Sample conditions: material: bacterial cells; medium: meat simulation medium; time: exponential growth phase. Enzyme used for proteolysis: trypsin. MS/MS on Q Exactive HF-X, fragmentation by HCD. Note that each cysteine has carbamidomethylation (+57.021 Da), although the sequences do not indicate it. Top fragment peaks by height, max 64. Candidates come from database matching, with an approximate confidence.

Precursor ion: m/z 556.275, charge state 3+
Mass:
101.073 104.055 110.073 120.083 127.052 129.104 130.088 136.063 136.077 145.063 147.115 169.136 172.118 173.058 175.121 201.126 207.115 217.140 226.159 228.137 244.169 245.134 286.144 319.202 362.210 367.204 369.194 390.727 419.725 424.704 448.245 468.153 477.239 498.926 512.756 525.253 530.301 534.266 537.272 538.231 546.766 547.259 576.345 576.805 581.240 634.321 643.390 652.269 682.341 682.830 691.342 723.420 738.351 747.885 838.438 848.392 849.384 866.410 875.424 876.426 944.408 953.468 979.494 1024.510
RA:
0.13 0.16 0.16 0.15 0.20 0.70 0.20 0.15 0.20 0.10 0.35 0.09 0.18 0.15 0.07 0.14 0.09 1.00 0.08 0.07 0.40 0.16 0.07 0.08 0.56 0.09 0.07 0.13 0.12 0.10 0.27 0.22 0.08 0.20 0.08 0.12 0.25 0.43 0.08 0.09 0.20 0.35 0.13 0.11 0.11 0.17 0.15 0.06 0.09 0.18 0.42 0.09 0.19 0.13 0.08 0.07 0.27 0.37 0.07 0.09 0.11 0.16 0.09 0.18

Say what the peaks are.
147.115 (y1 +K); 319.202 (y3 +TA); 448.245 (y4 +E); 576.345 (y5 +K); 723.420 (y6 +F); 362.210 (y6++); 838.438 (y7 +D); 419.725 (y7++); 953.468 (y8 +N[Deamidated]); 477.239 (y8++); 1024.510 (y9 +A); 512.756 (y9++); 576.805 (y10++ +K); 634.321 (y11++ +D); 691.342 (y12++ +N); 747.885 (y13++ +I); 498.926 (y13+++); 537.272 (y14+++ +D); 173.058 (b2 +GD); 286.144 (b3 +I); 944.408 (b9); 129.104 (y1-H2O); 130.088 (y1-NH3); 201.126 (y2-NH3); 682.341 (y12-H2O++); 682.830 (y12-NH3++); 145.063 (a2); 120.083 (imm(F))

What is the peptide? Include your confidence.
* GDINDKAN[Deamidated]DFKETAK	very strong